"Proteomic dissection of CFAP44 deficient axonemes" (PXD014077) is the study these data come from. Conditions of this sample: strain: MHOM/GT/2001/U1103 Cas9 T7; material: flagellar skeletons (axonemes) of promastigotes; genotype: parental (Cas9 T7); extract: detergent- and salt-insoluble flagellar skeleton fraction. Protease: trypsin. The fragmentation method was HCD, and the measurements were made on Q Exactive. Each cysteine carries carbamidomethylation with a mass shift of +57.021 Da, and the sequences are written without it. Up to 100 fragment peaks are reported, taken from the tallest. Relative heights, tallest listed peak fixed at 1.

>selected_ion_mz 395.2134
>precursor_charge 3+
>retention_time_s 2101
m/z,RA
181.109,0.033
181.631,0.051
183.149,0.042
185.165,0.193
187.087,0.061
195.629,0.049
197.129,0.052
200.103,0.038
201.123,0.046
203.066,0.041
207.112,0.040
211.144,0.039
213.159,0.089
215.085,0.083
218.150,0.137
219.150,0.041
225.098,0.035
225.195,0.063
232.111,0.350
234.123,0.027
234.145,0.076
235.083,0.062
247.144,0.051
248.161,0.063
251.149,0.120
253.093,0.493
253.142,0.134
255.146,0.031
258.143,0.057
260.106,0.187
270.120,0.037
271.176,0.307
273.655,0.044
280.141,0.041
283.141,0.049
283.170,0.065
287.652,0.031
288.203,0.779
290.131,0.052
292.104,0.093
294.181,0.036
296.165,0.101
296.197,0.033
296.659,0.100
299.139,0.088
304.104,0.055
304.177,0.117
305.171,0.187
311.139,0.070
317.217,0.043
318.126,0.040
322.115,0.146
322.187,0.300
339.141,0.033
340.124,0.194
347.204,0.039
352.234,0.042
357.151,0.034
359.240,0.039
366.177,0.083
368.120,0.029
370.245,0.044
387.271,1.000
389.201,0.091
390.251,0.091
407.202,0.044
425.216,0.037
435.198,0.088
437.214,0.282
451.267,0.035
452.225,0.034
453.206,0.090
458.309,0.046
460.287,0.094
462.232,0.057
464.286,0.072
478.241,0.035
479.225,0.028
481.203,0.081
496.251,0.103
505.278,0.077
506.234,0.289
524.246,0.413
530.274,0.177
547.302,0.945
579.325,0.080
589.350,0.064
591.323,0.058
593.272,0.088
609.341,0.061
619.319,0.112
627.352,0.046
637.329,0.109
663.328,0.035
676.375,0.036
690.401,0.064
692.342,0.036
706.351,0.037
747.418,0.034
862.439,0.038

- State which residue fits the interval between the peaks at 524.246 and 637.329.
  The spacing comes out at 113.083. That corresponds to leucine or isoleucine (L/I), residue mass 113.084.

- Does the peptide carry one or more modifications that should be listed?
  None to report.

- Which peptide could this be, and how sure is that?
  ALHDSLCVIR
ID confidence: 0.99

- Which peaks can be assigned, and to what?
  y3 = 387.271, y4 = 547.302, y2 = 288.203, internal HD = 253.093, b5 = 524.246, internal CV-CO = 232.111, y2-NH3 = 271.176, b3 = 322.187, b5-H2O = 506.234, b4 = 437.214, internal HDS = 340.124, internal VI-CO = 185.165, internal CV = 260.106, y4-NH3 = 530.274, internal HDS-H2O = 322.115, internal LH = 251.149, b3-H2O = 304.177, b6-H2O = 619.319, b6 = 637.329, b9-H2O++ = 496.251, internal LHDS = 453.206, internal VI = 213.159, internal LHD = 366.177, internal SL = 201.123, y3-NH3 = 370.245, internal DS = 203.066, y7 = 862.439, internal HD-CO = 225.098, y6 = 747.418

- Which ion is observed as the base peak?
  m/z 387.271 is labelled y3, which refers to the last 3 residues (VIR), charge 1+.

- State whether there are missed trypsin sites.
  None.